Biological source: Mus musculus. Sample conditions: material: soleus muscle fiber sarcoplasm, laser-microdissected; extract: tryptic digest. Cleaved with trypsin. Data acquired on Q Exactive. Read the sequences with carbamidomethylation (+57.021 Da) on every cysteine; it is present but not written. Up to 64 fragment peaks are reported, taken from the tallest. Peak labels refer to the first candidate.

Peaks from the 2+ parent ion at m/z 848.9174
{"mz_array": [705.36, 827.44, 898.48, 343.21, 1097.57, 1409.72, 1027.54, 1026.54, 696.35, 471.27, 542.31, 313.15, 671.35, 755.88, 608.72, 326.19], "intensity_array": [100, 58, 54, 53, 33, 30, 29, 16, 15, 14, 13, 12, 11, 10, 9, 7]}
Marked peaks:
ion	m/z
y3 +PAR	343.21
y4 +Q	471.27
y5 +A	542.31
y6 +E	671.35
y8 +GV	827.44
y9 +A	898.48
y10 +Q	1026.54
y11 +A	1097.57
y15	1409.72
y15²⁺	705.36
y3-NH3	326.19
y15-H2O²⁺	696.35
int GTPG	313.15
Likeliest peptide: EGTPGGTAQAGVEAQPAR [99%]
Theoretical neutral mass: 1695.8176 Da
Mass error: +1.5 ppm
Intensity explained: 90%
Bond coverage: 9 of 17
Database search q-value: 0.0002
Order taken from the database: E1-T3, P4-T7, G11-V12, P16-R18